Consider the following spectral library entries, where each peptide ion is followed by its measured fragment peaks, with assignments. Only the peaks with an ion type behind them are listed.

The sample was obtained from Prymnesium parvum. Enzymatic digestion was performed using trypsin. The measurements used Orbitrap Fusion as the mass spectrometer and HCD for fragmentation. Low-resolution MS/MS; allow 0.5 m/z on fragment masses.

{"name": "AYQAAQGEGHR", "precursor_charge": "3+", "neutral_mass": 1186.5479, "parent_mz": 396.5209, "peak_mz": [110.1,136.1,175.2,207.1,235.1,312.2,369.3,555.3,754.4], "y": [10,100,36,38,5,7,22,21,6], "assignment": ["imm(H)","imm(Y)","y1","a2","b2","y2","y3","y5","y7"]}
Conf.: 99%